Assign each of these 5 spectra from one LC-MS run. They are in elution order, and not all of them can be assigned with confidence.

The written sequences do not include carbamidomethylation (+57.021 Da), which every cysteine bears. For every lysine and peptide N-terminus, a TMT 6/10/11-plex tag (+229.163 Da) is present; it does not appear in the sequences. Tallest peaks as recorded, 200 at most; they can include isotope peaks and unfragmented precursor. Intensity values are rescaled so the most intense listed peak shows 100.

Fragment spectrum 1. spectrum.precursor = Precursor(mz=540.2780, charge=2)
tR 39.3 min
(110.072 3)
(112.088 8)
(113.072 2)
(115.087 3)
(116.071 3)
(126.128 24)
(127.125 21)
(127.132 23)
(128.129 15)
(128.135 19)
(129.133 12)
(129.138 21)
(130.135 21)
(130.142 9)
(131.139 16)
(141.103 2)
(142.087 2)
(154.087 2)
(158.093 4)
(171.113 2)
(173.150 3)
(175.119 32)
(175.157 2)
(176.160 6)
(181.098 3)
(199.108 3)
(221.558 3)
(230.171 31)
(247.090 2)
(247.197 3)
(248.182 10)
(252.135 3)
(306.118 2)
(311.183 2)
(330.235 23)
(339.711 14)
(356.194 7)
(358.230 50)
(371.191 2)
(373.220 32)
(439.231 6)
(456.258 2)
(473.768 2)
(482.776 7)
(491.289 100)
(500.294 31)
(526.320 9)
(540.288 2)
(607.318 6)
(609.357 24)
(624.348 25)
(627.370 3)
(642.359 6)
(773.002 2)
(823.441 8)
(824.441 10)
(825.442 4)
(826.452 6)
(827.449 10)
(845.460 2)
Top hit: QPAT(ph)PTR
Match confidence: highly likely
Also possible: n/a
Elemental formula: C40[13C]4H76N12[15N]O16P
Cleavages seen: 4 of 6
Peak assignments: 112.09 imm(R-NH3) | 126.13 tag reporter | 127.13 tag reporter | 127.13 tag reporter | 128.13 tag reporter | 128.14 tag reporter | 129.13 tag reporter | 129.14 tag reporter | 130.14 tag reporter | 130.14 tag reporter | 131.14 tag reporter | 158.09 y1-NH3 | 171.11 int(PT-CO) | 175.12 y1 | 181.10 int(PT-H2O) | 199.11 int(PT) | 230.17 whole tag | 330.24 a1 | 356.19 y3-NH3 | 358.23 b1 | 373.22 y3 | 456.26 y4-H3PO4 | 491.29 precursor-H3PO4^2 | 526.32 b3 | 609.36 b4-H3PO4 | 624.35 y6-H3PO4

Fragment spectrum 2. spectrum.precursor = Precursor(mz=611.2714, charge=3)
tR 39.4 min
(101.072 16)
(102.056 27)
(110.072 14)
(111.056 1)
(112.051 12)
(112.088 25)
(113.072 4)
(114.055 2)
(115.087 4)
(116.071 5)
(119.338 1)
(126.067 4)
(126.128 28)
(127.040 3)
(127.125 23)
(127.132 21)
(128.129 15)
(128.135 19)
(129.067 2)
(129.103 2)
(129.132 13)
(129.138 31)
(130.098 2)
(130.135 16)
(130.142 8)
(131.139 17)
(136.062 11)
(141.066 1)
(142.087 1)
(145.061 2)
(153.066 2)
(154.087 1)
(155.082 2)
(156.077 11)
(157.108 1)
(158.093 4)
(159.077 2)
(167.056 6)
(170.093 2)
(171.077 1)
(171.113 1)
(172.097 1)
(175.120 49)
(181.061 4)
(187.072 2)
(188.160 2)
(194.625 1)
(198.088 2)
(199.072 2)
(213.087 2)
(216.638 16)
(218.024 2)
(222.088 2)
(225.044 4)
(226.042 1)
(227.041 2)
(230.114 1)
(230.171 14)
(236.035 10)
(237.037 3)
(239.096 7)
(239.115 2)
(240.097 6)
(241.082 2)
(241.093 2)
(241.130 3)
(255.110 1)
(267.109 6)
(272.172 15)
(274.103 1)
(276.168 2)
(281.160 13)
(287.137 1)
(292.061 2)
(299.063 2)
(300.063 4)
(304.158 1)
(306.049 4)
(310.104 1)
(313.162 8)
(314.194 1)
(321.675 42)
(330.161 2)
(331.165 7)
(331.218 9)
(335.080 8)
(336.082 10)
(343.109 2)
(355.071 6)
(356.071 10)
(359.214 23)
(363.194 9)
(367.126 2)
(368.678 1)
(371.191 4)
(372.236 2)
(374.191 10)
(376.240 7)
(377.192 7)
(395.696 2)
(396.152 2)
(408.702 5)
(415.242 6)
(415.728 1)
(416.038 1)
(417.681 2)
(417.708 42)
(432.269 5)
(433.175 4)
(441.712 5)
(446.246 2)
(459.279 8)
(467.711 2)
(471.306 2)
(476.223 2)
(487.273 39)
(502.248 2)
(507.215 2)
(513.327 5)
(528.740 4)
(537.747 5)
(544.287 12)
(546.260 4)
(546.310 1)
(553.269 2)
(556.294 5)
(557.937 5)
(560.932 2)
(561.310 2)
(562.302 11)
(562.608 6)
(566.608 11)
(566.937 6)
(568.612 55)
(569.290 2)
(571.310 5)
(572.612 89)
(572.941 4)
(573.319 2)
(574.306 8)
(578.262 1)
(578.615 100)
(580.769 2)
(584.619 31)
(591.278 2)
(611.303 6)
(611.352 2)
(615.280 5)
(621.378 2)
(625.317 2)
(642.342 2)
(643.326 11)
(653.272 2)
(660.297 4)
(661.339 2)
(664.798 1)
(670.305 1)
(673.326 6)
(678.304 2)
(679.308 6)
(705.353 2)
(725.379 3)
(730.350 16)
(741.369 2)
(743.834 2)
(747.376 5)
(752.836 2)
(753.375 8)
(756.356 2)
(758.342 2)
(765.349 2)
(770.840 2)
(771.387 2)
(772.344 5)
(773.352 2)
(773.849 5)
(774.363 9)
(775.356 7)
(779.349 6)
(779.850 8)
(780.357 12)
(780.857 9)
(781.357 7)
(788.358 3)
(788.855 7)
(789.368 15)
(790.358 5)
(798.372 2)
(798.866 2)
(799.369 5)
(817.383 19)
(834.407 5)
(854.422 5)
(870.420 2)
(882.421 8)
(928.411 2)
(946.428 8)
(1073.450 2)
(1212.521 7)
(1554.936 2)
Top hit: EQSS(ph)QESGEETRR
Match confidence: highly likely
Also possible: n/a
Elemental formula: C65[13C]4H116N22[15N]O33P
Cleavages seen: 10 of 12
Organism: Mus musculus
Peak assignments: 101.07 imm(Q) | 102.06 imm(E) | 112.09 imm(R-NH3) | 126.13 tag reporter | 127.13 tag reporter | 127.13 tag reporter | 128.13 tag reporter | 128.14 tag reporter | 129.13 tag reporter | 129.14 tag reporter | 130.14 tag reporter | 130.14 tag reporter | 131.14 tag reporter | 157.11 y1-H2O | 158.09 y1-NH3 | 175.12 y1 | 216.64 y3^2 | 230.17 whole tag | 274.10 int(ESG) | 281.16 y4^2 | 314.19 y2-NH3 | 331.22 y2 | 359.21 b1 | 374.19 y6^2 | 408.70 y7-H2O^2 | 415.24 y3-NH3 | 417.71 y7^2 | 432.27 y3 | 459.28 a2 | 487.27 b2 | 537.75 y9-NH3^2 | 544.29 y4-NH3 | 546.26 y9^2 | 546.31 a3 | 556.29 b3-H2O | 561.31 y4 | 574.31 b3 | 578.62 precursor-H3PO4^3 | 580.77 y10-H3PO4^2 | 643.33 b4-H3PO4 | 673.33 y5-NH3 | 730.35 y6-NH3 | 747.38 y6 | 771.39 b5-H3PO4 | 780.36 b12-H3PO4^2 | 780.86 b12-H3PO4^2 iso1 | 781.36 b12-H3PO4^2 iso2 | 817.38 y7-NH3 | 834.41 y7 | 946.43 y8-NH3

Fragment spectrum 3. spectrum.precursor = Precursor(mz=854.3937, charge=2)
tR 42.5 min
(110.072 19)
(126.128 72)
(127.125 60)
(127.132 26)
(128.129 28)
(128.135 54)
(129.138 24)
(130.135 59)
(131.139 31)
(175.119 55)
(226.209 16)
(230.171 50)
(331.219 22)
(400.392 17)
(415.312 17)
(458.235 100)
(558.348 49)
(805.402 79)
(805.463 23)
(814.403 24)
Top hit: TINHQMES(ph)PGER
Match confidence: highly likely
Also possible: n/a
Elemental formula: C64[13C]4H112N20[15N]O26PS
Cleavages seen: 4 of 11
Organism: Mus musculus
Peak assignments: 110.07 imm(H) | 126.13 tag reporter | 127.13 tag reporter | 127.13 tag reporter | 128.13 tag reporter | 128.14 tag reporter | 129.14 tag reporter | 130.14 tag reporter | 131.14 tag reporter | 175.12 y1 | 230.17 whole tag | 331.22 b1 | 458.24 y4 | 558.35 b3 | 805.40 precursor-H3PO4^2 | 805.46 b5-H2O

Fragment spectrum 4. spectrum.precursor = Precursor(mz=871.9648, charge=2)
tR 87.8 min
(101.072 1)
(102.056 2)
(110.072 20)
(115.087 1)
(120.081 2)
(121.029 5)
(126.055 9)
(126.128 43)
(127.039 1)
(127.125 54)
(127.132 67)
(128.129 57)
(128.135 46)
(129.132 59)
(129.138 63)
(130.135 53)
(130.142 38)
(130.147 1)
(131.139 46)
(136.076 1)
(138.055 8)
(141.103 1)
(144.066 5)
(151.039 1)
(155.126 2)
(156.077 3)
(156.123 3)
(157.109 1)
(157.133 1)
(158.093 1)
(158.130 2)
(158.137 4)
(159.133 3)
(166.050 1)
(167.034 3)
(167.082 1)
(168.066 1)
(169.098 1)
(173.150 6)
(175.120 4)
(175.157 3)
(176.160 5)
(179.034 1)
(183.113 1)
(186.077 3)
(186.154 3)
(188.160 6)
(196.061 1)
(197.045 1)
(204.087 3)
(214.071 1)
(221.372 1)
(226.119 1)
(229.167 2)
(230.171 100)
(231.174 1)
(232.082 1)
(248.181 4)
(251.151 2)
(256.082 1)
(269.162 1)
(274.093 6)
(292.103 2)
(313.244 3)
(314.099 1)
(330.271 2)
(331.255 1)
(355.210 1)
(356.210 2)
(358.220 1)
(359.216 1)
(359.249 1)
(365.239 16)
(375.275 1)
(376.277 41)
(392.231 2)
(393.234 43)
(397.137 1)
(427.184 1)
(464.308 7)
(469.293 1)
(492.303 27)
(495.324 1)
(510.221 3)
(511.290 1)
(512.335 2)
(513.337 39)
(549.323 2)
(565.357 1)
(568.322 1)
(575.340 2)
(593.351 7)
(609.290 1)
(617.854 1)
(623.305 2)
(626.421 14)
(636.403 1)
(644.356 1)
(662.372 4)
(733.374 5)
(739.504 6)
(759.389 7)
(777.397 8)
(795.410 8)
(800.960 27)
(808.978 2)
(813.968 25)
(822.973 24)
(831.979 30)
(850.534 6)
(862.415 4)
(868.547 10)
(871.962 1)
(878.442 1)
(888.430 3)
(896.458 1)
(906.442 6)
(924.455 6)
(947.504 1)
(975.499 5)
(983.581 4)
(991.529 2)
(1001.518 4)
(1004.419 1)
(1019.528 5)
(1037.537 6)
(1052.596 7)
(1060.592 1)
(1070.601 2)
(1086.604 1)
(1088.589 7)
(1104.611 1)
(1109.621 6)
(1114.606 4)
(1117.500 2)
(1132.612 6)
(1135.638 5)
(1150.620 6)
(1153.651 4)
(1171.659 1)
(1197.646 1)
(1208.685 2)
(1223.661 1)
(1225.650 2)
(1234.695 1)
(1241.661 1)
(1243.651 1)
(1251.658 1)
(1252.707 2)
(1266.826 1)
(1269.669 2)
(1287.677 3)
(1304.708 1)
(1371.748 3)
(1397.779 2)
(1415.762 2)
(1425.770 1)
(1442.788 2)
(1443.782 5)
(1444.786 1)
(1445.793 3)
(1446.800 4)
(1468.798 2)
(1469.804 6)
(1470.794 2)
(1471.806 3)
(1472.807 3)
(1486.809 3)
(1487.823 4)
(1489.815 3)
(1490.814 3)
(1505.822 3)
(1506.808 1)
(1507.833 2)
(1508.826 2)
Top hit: YVTS(ph)DELLHK
Match confidence: highly likely
Also possible: n/a
Elemental formula: C70[13C]8H126N15[15N]2O25P
Cleavages seen: 9 of 9
Organism: Mus musculus
Peak assignments: 102.06 imm(E) | 110.07 imm(H) | 126.13 tag reporter | 127.13 tag reporter | 127.13 tag reporter | 128.13 tag reporter | 128.14 tag reporter | 129.13 tag reporter | 129.14 tag reporter | 130.14 tag reporter | 130.14 tag reporter | 130.15 tag reporter | 131.14 tag reporter | 136.08 imm(Y) | 230.17 whole tag | 231.17 whole tag iso1 | 251.15 int(LH) | 359.25 y1-NH3 | 365.24 a1 | 376.28 y1 | 393.23 b1 | 464.31 a2 | 492.30 b2 | 495.32 y2-H2O | 513.34 y2 | 565.36 a3 | 575.34 b3-H2O | 593.35 b3 | 626.42 y3 | 662.37 b4-H3PO4 | 739.50 y4 | 777.40 b5-H3PO4 | 822.97 precursor-H3PO4^2 | 850.53 y5-H2O | 868.55 y5 | 871.96 precursor^2 | 906.44 b6-H3PO4 | 983.58 y6 | 1004.42 b6 | 1019.53 b7-H3PO4 | 1052.60 y7-H3PO4 | 1117.50 b7 | 1132.61 b8-H3PO4 | 1153.65 y8-H3PO4 | 1252.71 y9-H3PO4 | 1269.67 b9-H3PO4

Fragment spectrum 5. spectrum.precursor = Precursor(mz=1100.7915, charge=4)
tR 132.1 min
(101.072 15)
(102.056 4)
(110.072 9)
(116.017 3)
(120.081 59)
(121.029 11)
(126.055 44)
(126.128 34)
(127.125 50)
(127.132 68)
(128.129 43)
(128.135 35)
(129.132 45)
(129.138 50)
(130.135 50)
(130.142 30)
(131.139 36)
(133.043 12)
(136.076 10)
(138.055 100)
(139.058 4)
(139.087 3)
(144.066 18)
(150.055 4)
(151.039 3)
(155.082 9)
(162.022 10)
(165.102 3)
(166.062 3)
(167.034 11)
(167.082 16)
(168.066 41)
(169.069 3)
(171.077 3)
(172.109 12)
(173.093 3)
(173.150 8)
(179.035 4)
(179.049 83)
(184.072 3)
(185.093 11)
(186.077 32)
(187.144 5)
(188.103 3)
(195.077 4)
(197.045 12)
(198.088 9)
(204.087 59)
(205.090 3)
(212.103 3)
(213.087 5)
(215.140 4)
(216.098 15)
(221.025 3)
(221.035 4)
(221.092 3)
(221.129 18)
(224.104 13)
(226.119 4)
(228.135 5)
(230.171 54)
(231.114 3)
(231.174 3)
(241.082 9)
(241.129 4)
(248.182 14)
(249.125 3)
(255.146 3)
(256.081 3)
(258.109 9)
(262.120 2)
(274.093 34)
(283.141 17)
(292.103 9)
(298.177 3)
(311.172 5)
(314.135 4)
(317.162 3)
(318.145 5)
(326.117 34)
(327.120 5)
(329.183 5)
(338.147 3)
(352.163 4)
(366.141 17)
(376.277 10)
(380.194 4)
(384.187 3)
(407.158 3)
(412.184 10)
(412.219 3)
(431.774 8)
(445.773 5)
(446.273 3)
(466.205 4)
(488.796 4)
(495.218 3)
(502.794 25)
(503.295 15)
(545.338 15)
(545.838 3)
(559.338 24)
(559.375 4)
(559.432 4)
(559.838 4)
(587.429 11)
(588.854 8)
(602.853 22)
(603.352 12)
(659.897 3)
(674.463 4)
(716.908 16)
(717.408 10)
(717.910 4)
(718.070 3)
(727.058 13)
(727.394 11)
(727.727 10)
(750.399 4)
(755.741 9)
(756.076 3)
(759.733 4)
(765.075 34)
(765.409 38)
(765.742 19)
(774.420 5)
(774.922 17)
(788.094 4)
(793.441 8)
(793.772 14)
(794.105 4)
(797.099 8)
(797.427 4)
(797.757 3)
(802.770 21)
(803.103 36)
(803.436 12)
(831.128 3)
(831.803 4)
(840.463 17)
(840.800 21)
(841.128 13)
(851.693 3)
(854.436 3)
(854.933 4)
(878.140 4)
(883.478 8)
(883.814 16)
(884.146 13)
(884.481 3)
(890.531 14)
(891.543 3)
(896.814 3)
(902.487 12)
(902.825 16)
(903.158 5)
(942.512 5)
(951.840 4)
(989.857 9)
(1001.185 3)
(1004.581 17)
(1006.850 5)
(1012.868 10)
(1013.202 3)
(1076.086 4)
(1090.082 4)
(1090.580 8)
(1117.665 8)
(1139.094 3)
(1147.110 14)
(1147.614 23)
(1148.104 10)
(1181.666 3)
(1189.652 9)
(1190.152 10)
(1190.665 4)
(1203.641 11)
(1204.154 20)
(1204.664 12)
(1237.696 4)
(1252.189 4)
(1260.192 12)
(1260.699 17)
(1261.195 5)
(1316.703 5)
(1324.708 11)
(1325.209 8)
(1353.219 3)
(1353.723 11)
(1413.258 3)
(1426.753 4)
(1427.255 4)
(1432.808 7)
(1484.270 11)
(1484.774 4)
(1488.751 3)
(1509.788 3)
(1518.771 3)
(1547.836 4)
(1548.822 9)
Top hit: KSSENLSLDDCNKNLIEGFNS(ph)PGQETTLNTFC
Match confidence: more likely than not
Also possible: KSSENLSLDDCNKNLIEGFNSPGQETT(ph)LNTFC (less likely); KSSENLSLDDCNKNLIEGFNSPGQET(ph)TLNTFC (less likely); KSSENLSLDDCNKNLIEGFNSPGQETTLNT(ph)FC (less likely)
The site of the modification is ambiguous.
Organism: Mus musculus
Peak assignments, assuming the first: 101.07 imm(Q) | 102.06 imm(E) | 120.08 imm(F) | 126.13 tag reporter | 127.13 tag reporter | 127.13 tag reporter | 128.13 tag reporter | 128.14 tag reporter | 129.13 tag reporter | 129.14 tag reporter | 130.14 tag reporter | 130.14 tag reporter | 131.14 tag reporter | 133.04 imm(C(cam)) | 179.05 y1 | 230.17 whole tag | 231.17 whole tag iso1 | 283.14 int(PGQ) | 311.17 int(TLN-H2O) | 326.12 y2 | 327.12 y2 iso1 | 329.18 int(TLN) | 412.18 int(PGQE) | 445.77 b4^2 | 446.27 b4^2 iso1 | 502.79 b5^2 | 503.30 b5^2 iso1 | 559.34 b6^2 | 559.43 a1 | 559.84 b6^2 iso1 | 587.43 b1 | 602.85 b7^2 | 603.35 b7^2 iso1 | 674.46 b2 | 716.91 b9^2 | 717.41 b9^2 iso1 | 717.91 b9^2 iso2 | 727.06 b13^3 | 727.39 b13^3 iso1 | 727.73 b13^3 iso2 | 765.08 b14^3 | 765.41 b14^3 iso1 | 765.74 b14^3 iso2 | 774.42 b10^2 | 802.77 b15^3 | 803.10 b15^3 iso1 | 803.44 b15^3 iso2 | 840.46 b16^3 | 840.80 b16^3 iso1 | 841.13 b16^3 iso2 | 854.44 b11^2 | 854.93 b11^2 iso1 | 883.48 b17^3 | 883.81 b17^3 iso1 | 884.15 b17^3 iso2 | 884.48 b17^3 iso3 | 890.53 b4 | 902.49 b18^3 | 902.83 b18^3 iso1 | 903.16 b18^3 iso2 | 1004.58 b5 | 1090.08 b13^2 | 1090.58 b13^2 iso1 | 1117.67 b6 | 1147.11 b14^2 | 1147.61 b14^2 iso1 | 1203.64 b15^2 | 1260.19 b16^2 | 1260.70 b16^2 iso1 | 1261.20 b16^2 iso2 | 1324.71 b17^2 | 1325.21 b17^2 iso1 | 1353.22 b18^2 | 1426.75 b19^2 | 1427.26 b19^2 iso1 | 1432.81 b9 | 1547.84 b10

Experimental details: Organism of origin: Mus musculus. Sample conditions: method: TMT labelled, phosphopeptide enrichment, LC-MS/MS. Proteins were digested with trypsin. MS/MS fragmentation: HCD.